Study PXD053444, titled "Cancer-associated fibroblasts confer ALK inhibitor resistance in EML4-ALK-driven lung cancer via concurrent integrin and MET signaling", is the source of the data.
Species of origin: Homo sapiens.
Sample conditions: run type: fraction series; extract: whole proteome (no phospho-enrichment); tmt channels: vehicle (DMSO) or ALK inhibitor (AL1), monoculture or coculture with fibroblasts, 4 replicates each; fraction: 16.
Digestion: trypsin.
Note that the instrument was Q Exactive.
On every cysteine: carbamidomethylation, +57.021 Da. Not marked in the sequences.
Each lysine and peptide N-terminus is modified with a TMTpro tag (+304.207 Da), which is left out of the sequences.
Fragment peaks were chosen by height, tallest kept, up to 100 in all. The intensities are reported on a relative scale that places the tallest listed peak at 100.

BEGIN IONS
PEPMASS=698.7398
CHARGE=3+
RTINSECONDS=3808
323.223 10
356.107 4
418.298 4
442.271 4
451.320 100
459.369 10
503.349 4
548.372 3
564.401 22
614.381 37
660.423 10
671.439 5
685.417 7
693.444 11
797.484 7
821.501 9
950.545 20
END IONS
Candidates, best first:
* ELLHFSIEQEIK (99%)
Chemical formula: C84[13C]14H158N18[15N]4O27 | Calculated mass: 2093.2018 Da | Precursor mass error: -2.0 ppm | Explained intensity: 67% | Protein: Uveal autoantigen with coiled-coil domains and ankyrin repeats (UACA, Q9BZF9) | Organism: Homo sapiens | Measured neutral mass: 2093.198 Da
Annotation: {"451.320": "y1+", "564.401": "y2+", "693.444": "y3+", "821.501": "y4+", "950.545": "y5+", "660.423": "b3+", "797.484": "b4+"}